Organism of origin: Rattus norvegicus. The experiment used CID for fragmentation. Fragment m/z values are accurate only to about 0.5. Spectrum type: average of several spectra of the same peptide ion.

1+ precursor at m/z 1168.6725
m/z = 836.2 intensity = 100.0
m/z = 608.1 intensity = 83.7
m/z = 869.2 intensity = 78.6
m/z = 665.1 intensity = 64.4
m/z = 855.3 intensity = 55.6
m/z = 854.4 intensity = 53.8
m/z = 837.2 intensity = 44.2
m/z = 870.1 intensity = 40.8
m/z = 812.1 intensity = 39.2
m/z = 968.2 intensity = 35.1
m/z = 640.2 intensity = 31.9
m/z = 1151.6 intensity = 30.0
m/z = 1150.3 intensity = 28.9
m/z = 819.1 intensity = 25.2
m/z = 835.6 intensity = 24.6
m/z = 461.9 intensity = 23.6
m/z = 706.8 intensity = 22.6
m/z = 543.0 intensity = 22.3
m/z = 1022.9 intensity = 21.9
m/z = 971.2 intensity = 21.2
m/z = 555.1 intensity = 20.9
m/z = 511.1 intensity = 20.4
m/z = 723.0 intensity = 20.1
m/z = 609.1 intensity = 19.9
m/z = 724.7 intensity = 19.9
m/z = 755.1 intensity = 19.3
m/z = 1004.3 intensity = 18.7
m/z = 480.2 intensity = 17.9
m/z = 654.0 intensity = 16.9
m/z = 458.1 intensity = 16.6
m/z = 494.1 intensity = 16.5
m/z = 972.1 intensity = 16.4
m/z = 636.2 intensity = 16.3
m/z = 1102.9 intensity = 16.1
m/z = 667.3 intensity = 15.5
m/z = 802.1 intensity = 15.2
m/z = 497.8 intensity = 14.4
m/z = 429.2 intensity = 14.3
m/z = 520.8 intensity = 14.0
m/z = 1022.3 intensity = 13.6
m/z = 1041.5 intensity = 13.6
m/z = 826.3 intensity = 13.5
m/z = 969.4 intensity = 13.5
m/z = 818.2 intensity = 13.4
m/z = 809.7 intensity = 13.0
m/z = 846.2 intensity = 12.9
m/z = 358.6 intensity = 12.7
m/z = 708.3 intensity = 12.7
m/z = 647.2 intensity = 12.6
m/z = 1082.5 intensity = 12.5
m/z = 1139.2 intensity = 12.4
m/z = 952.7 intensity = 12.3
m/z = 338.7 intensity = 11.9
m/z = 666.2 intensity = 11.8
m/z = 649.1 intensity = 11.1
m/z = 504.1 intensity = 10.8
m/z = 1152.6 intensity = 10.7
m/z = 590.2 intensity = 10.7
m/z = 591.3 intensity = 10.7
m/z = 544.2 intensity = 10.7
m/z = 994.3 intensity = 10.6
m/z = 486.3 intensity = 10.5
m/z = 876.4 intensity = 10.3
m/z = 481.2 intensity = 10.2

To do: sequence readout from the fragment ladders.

Neutral mass 1167.665 Da (precursor m/z 1168.6725, 1+).

y series, read from the C-terminus, starting from water plus a proton (19.018):
y? 511.1: +492.1 = a gap that this step does not resolve
y? 608.1: +97.0 = P
y? 665.1: +57.0 = G
y? 812.1: +147.0 = F
y? 869.2: +57.1 = G
y? 968.2: +99.0 = V
Step from the final y ion to the whole peptide (MH+): 200.5 = a gap (could be A + E, or C + P, or L/I + S, or T + V, in either order)

b ladder (N-terminus first), start = proton (1.007):
b? 504.1: +503.1 = a gap that this step does not resolve
b? 755.1: +251.0 = a gap (could be H + N, in either order)
b? 854.4: +99.3 = V
b? 1022.3: +167.9 = a gap (could be A + P, in either order)
Last b ion to whole peptide (MH+, less water): 128.4 = K/Q

From b 755.1, y 511.1 and the neutral mass: 96.5 = P

What the steps support is [gap 200.5]VGFGPPV[gap 167.9](K/Q); they leave the rest open.

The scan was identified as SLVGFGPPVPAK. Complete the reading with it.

200.5: SL, 200.116 by calculation
167.9: PA, 168.090 by calculation
Total: 1167.665 Da calculated, 1167.665 Da from the precursor.

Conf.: 99%
Identified fragments: 836.2 (b9-H2O), 608.1 (y6), 869.2 (y9), 665.1 (y7), 854.4 (b9), 837.2 (b9-H2O 13C), 870.1 (y9 13C), 812.1 (y8), 968.2 (y10), 640.2 (b7-H2O), 543.0 (b6-H2O), 511.1 (y5), 609.1 (y6 13C), 755.1 (b8), 1004.3 (b11-H2O), 1022.3 (b11), 826.3 (a9), 666.2 (y7 13C), 504.1 (b5), 994.3 (a11)